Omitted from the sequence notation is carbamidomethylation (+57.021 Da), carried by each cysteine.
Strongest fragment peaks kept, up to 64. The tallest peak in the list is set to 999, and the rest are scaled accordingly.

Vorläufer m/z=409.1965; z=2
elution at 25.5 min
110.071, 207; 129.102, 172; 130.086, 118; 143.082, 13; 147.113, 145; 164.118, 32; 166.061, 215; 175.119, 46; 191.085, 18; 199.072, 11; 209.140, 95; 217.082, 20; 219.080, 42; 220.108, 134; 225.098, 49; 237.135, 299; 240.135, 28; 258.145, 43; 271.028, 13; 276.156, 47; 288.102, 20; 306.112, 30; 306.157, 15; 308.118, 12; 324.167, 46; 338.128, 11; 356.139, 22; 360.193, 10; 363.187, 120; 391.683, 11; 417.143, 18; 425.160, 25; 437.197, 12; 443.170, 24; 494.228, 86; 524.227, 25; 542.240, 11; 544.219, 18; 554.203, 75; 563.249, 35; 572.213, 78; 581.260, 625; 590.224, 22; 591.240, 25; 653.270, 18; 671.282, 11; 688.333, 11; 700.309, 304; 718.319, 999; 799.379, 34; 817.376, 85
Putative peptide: VHSMSEK
Assignment confidence: 99%
Modifications: none | Molecular formula: C33H56N10O12S | Calculated mass: 816.3800 Da | Precursor error: -1.9 ppm | Explained intensity: 80% | Bonds covered: 6 of 6 | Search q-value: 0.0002
Ions assigned: y1 +K = 147.113 | y2 +E = 276.156 | y3 +S = 363.187 | y4 +M = 494.228 | y5 +S = 581.260 | y6 +H = 718.319 | b2 +VH = 237.135 | b3 +S = 324.167 | b5 +MS = 542.240 | b6 +E = 671.282 | y1-H2O = 129.102 | y1-NH3 = 130.086 | y2-H2O = 258.145 | y5-H2O = 563.249 | y6-H2O = 700.309 | b3-H2O = 306.157 | b4-H2O = 437.197 | b5-H2O = 524.227 | b6-H2O = 653.270 | a2 = 209.140 | internal-SM-CO = 191.085 | internal-SE-H2O = 199.072 | internal-SE = 217.082 | internal-SM = 219.080 | internal-HS = 225.098 | internal-SMS-H2O = 288.102 | internal-SMS = 306.112 | internal-HSM-H2O = 338.128 | internal-HSM = 356.139 | internal-HSMS = 443.170 | imm(H) = 110.071

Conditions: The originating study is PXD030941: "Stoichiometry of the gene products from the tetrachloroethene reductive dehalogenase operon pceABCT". The protein sample was treated with trypsin for digestion. MS/MS acquired on Orbitrap Exploris 480.